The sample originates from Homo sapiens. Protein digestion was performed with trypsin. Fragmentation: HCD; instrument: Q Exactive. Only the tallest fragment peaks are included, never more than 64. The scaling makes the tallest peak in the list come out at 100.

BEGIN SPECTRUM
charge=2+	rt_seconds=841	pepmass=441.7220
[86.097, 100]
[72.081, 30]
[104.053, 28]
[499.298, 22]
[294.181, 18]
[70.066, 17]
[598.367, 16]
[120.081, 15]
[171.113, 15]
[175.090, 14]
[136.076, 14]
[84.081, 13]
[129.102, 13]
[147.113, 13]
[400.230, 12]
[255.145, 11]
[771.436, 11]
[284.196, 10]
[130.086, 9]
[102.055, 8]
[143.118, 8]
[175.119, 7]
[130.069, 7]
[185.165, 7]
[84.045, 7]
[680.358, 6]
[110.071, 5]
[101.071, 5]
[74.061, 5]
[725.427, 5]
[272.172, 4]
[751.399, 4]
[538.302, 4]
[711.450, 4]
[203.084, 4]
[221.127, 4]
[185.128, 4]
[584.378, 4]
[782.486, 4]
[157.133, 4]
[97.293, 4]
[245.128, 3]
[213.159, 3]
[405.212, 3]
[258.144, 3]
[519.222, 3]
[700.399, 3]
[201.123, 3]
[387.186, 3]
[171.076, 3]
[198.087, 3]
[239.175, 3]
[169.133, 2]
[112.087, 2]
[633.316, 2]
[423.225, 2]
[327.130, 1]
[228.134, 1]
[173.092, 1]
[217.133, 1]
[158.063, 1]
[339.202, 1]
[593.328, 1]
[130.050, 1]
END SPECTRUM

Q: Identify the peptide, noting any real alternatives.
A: MASGLEFK (0.99)

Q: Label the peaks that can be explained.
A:
mz,ion
147.11,y_1+
294.18,y_2+
423.23,y_3+
593.33,y_5+
680.36,y_6+
751.40,y_7+
203.08,b_2+
129.10,y_1-H2O+
130.09,y_1-NH3+
405.21,y_3-H2O+
175.09,a_2+
258.14,internal SGL
387.19,internal SGLE
84.05,imm(E-H2O)
84.08,imm(K-NH3)
86.10,imm(L/I)
102.06,imm(E)
104.05,imm(M)
120.08,imm(F)
Probable co-eluting peptide: VAIVVGAPR, 2+, precursor 441.28. Ions: b_2+ 171.11, y_1+ 175.12, y_2+ 272.17, b_3+ 284.20, y_4+ 400.23, y_5+ 499.30, y_6+ 598.37, y_7+ 711.45, y_8+ 782.49